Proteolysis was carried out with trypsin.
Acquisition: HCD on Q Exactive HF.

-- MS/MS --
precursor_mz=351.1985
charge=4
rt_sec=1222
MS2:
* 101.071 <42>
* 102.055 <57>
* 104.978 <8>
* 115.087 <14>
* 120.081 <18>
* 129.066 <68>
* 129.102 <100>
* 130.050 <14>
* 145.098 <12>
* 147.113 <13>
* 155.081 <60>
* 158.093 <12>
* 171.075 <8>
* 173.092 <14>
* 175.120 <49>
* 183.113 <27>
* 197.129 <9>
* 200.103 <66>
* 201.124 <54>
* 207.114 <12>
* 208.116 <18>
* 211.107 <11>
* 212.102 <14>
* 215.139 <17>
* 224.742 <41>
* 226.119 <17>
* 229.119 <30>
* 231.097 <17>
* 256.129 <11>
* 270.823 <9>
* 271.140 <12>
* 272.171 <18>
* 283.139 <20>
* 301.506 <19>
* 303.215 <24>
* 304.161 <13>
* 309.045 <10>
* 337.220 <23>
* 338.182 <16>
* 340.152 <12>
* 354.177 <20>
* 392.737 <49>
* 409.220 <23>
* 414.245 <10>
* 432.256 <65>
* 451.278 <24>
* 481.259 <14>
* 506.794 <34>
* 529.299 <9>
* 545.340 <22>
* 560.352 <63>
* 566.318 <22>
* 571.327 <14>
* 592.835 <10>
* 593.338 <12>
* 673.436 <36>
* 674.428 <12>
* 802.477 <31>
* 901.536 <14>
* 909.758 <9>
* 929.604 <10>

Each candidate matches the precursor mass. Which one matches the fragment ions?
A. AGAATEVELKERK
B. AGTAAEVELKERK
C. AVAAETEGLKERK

A. Number of matched b and y ions: 12 for A, 10 for B and 6 for C.

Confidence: confident
Peaks accounted for: {"a2": 101.071, "immonium E": 102.055, "b2": 129.066, "y1-H2O": 129.102, "internal AT-CO": 145.098, "y1": 147.113, "internal AT-H2O": 155.081, "internal AT": 173.092, "b3": 200.103, "internal EV-CO": 201.124, "y3-NH3++": 208.116, "internal EV-H2O": 211.107, "internal EV": 229.119, "internal TE": 231.097, "b4": 271.140, "y2": 303.215, "y5++": 337.220, "b5-H2O": 354.177, "y6-H2O++": 392.737, "y3-H2O": 414.245, "y3": 432.256, "y7++": 451.278, "y8-H2O++": 506.794, "y4": 560.352, "y9++": 566.318, "y10-H2O++": 592.835, "y10-H2O++ isotope": 593.338, "y5": 673.436, "y6": 802.477}